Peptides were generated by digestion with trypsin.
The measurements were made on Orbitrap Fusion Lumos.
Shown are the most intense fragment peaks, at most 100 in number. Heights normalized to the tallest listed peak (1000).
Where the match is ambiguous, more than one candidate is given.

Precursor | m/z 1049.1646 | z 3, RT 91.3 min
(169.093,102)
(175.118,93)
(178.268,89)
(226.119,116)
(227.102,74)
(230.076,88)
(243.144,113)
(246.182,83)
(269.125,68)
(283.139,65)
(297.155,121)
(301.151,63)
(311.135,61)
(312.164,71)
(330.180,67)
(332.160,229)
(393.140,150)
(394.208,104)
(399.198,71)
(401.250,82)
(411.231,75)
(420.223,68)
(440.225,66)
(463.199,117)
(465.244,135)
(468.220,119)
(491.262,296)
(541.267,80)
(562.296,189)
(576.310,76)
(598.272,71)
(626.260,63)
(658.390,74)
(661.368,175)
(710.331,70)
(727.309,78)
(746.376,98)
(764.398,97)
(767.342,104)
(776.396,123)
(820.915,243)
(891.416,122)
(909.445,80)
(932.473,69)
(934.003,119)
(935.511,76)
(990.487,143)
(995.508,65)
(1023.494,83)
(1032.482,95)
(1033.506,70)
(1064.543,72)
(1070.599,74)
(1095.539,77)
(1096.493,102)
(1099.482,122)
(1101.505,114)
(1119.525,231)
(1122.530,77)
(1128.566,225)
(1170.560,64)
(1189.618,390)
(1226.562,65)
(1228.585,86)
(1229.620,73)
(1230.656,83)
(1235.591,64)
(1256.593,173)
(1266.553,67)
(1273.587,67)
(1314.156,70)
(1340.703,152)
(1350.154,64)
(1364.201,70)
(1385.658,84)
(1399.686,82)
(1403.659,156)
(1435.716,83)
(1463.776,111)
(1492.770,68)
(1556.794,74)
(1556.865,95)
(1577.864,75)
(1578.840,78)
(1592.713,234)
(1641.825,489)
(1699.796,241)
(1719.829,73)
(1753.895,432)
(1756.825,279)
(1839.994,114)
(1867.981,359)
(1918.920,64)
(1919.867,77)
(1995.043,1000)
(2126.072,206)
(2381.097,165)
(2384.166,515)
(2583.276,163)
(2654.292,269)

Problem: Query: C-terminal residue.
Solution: K = lysine.

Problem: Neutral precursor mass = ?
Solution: In daltons, 3144.472, from (m/z − 1.00728) × 3.

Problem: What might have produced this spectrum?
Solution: KNSVFSTPAYMYGPAQFHEVDDGIGGMVK
Estimated probability: 0.99

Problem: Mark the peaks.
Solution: 246.182 -> y2, 491.262 -> y5, 661.368 -> y7, 776.396 -> y8, 891.416 -> y9, 990.487 -> y10, 1119.525 -> y11, 1256.593 -> y12, 1403.659 -> y13, 1699.796 -> y16, 1756.825 -> y17, 1919.867 -> y18, 243.144 -> b2, 330.180 -> b3, 576.310 -> b5, 764.398 -> b7, 932.473 -> b9, 1095.539 -> b10, 1101.505 -> y11-H2O, 1385.658 -> y13-H2O, 226.119 -> b2-NH3, 312.164 -> b3-H2O, 411.231 -> b4-H2O, 746.376 -> b7-H2O, 283.139 -> internal-NSV-H2O, 297.155 -> internal-PAQ, 301.151 -> internal-NSV, 332.160 -> internal-PAY, 463.199 -> internal-PAYM, 626.260 -> internal-PAYMY

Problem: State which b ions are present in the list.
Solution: b2, b3, b5, b7, b9 and b10.